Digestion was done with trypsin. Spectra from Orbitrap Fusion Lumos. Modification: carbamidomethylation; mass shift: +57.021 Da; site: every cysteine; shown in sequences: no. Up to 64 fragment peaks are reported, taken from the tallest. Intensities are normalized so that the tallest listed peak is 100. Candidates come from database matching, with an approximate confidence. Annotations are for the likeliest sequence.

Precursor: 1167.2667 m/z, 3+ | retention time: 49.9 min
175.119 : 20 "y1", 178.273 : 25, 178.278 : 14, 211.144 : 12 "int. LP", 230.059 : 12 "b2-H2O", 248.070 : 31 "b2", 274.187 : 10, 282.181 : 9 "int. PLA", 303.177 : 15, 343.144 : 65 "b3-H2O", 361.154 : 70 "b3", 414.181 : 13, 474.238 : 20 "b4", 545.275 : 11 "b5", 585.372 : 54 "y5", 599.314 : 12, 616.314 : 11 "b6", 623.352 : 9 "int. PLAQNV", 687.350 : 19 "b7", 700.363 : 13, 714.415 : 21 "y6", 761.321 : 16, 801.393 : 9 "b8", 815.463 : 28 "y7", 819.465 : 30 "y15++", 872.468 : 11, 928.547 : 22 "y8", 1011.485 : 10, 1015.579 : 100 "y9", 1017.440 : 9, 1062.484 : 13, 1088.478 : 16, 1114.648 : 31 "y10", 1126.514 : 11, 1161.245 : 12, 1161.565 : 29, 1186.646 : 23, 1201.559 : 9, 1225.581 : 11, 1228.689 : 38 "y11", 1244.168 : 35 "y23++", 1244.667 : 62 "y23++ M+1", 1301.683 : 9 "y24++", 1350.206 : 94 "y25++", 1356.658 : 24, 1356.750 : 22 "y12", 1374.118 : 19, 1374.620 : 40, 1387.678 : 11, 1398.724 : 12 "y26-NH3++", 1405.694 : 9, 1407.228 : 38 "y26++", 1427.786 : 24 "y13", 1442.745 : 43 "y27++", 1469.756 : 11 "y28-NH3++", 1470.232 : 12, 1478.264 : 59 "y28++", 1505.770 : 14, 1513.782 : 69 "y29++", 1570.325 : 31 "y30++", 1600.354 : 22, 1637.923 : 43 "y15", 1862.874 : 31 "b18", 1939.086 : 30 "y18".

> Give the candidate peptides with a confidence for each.
CSIIAAANPN(deam)GGRYN(deam)STLPLAQNVSLTEPILSR (prob. 95%)

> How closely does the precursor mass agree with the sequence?
The error is +0.2 ppm, given a calculated m/z of 1167.2665.